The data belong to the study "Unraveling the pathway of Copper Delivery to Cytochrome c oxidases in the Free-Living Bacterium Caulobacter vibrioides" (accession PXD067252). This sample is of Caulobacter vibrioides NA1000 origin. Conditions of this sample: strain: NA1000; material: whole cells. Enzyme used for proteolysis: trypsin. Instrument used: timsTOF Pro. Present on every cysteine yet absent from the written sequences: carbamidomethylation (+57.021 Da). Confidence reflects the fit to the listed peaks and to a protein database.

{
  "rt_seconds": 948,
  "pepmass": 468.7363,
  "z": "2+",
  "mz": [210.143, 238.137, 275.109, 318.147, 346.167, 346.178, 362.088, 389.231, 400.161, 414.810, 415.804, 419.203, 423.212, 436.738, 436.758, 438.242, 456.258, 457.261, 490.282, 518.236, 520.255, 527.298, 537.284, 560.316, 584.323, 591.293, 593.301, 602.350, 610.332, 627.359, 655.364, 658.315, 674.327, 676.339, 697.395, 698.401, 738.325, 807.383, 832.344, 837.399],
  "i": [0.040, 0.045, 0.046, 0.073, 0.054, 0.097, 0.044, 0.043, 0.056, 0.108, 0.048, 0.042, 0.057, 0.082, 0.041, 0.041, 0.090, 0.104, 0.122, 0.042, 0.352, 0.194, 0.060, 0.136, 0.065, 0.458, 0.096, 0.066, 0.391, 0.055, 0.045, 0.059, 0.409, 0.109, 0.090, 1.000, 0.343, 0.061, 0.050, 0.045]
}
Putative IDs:
1. VVM(+15.99)APM(+15.99)TR 98%
Modified residues: oxidation on M3 and oxidation on M6
Formula: C38H69N11O12S2
Error: +1.3 ppm
Explained intensity: 41%
Cleavages seen: 4 of 7
Protein match: Old yellow enzyme (OYE)-family NADH:flavin oxidoreductase (CCNA_02213, A0A0H3C8H7)
Observed mass: 935.458 Da
Fragment assignments: y(4) at 520.255, y(5) at 591.293, y(6) at 738.325, y(7) at 837.399, y(7)(2+) at 419.203, b(3) at 346.178, y(4)-CH4SO at 456.258, y(5)-CH4SO at 527.298, y(6)-CH4SO at 674.327, p-CH4SO(2+) at 436.738, int(VM(+15.99)A) at 318.147